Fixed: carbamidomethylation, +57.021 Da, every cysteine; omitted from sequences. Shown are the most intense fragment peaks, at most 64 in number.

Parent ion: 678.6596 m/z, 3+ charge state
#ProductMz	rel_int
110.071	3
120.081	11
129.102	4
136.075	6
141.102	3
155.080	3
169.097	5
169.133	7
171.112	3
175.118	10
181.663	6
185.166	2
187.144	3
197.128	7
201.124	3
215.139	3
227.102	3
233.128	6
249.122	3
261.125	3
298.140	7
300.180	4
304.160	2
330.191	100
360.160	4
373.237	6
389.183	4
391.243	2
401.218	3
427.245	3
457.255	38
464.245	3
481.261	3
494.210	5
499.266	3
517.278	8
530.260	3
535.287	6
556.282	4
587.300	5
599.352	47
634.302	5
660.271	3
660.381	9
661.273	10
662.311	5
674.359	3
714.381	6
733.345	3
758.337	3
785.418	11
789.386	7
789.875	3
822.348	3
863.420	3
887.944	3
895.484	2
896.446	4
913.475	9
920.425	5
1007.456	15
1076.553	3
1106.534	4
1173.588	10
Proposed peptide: DGSPVIMDLVSMDNADAKR - 0.90
Modified residues: none | Chemical formula: C83H140N24O31S2 | Share of listed intensity explained: 11% | Cleavages seen: 9 of 18 | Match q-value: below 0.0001 | Taxon: Mycobacterium tuberculosis | Order not shown by the fragments: D1-S3, P4-V5, M7-L9, N14-K18
Labelled peaks: 175.118 -> y1, 674.359 -> y6, 733.345 -> y13(2+), 789.386 -> y7, 789.875 -> y14(2+), 887.944 -> y16(2+), 920.425 -> y8, 1007.456 -> y9, 1106.534 -> y10
Likely interfering peptide: LTFGFPAEPYQADPEVVR (3+, m/z 679.34): 215.139 -> b2, 599.352 -> y5, 714.381 -> y6, 785.418 -> y7, 913.475 -> y8, 1173.588 -> y10

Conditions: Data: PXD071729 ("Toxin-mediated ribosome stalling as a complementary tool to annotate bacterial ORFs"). Sample origin: Mycobacterium tuberculosis H37Rv. The protease used was trypsin. What were the spectra measured on? Orbitrap Eclipse.